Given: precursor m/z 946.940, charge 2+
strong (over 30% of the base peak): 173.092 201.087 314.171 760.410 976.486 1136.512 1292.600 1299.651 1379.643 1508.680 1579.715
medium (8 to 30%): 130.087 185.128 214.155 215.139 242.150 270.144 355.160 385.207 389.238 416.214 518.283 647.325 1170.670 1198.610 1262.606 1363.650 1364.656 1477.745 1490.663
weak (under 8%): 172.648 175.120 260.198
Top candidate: AELAESK(+27.99)C(+57.02)SELEEELK
Confidence: high
Could also be: none in contention
PTMs: formylation on K7 and carbamidomethylation on C8
Backbone bonds with an ion: 12 of 15
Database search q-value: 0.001
Source protein: Tropomyosin alpha-3 chain (Tpm3, P21107)
Protein positions: 184-199
Organism: Mus musculus
Measured neutral mass: 1891.865 Da
Order taken from the database: A1-E2, S9-E10, L15-K16
Peak identities:
260.198  y2
389.238  y3
518.283  y4
647.325  y5
760.410  y6
976.486  y8
1136.512  y9
1292.600  y10
1379.643  y11
1508.680  y12
1579.715  y13
201.087  b2
314.171  b3
385.207  b4
130.087  y1-NH3
1490.663  y12-H2O
173.092  a2
185.128  int(LA)

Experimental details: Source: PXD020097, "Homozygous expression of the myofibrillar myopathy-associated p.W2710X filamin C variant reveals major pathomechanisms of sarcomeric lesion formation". The biological material was derived from Mus musculus. Experimental condition: material: soleus muscle fiber sarcoplasm, laser-microdissected; extract: tryptic digest. Peptides were generated by digestion with trypsin. Tandem mass spectra were obtained on Q Exactive.